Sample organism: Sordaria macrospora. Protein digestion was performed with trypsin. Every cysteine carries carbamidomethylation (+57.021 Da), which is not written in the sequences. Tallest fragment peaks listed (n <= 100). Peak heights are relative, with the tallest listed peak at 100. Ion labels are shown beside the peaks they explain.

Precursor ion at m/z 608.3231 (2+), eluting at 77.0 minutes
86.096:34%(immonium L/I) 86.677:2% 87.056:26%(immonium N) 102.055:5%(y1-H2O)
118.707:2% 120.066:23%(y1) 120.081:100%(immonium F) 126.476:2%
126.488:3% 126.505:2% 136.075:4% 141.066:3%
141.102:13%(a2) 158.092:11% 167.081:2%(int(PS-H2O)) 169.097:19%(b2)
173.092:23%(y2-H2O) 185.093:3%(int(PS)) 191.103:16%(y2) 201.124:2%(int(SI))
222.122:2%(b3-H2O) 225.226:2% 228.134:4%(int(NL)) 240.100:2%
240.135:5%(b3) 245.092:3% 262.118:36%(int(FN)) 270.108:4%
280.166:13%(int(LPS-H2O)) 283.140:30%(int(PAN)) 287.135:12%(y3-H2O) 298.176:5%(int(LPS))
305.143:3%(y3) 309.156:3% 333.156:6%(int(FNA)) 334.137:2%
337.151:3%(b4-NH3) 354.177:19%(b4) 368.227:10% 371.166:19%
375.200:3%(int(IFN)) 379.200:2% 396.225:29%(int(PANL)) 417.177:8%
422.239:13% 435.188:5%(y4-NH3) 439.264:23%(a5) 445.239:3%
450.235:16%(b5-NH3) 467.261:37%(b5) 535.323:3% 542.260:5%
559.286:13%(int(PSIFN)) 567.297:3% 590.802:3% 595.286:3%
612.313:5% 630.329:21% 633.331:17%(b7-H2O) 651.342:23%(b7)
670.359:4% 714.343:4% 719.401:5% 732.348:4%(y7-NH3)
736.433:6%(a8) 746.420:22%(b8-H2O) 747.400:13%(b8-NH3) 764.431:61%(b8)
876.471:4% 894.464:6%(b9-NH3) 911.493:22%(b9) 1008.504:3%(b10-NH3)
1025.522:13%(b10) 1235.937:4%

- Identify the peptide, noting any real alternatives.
  APANLPSIFNAT
Probability correct: 0.99
Alternative assignments: none in contention